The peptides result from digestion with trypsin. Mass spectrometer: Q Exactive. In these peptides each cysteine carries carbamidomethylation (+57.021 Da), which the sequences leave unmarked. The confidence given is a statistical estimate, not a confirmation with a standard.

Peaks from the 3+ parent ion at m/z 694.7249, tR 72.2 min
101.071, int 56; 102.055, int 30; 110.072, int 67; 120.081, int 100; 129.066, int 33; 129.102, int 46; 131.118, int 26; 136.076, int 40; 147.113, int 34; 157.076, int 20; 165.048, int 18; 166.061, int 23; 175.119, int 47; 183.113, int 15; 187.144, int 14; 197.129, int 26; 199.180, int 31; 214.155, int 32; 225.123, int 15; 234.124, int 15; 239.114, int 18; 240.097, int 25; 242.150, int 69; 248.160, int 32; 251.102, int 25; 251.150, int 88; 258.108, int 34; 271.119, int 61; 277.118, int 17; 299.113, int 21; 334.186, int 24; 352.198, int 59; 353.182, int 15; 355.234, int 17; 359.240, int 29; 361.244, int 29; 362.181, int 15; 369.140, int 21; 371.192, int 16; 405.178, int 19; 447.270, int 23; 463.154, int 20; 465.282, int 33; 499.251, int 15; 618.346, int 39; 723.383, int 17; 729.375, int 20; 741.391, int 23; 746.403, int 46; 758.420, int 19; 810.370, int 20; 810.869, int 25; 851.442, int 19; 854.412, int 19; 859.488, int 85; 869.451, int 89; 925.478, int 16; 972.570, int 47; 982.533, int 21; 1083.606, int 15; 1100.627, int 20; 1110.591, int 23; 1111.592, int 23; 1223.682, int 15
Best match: LHTIFEQLQIIQEQLTK, 99%
PTMs: none; Mass error: +0.4 ppm; Intensity explained: 69%; Bonds covered: 13 of 16; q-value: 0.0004; Measured neutral mass: 2081.153 Da; Stretches of unproven order: L1-H2, F5-E6, E13-Q14
Interpreted peaks:
y1: 147.113
y2: 248.160
y3: 361.244
y5: 618.346
y6: 746.403
y7: 859.488
y8: 972.570
y9: 1100.627
b2: 251.150
b3: 352.198
b4: 465.282
b6: 741.391
b7: 869.451
b8: 982.533
b9: 1110.591
b10: 1223.682
y1-H2O: 129.102
y6-NH3: 729.375
y9-NH3: 1083.606
b3-H2O: 334.186
b4-H2O: 447.270
b6-H2O: 723.383
b7-H2O: 851.442
internal QL-CO: 214.155
internal HT: 239.114
internal EQ-H2O: 240.097
internal QL: 242.150
internal EQ: 258.108
internal FE: 277.118
internal EQL-H2O: 353.182
internal LQI: 355.234
internal EQL: 371.192
internal FEQ: 405.178
internal EQLQ: 499.251
immonium Q: 101.071
immonium E: 102.055
immonium H: 110.072
immonium F: 120.081
b9 M+1: 1111.592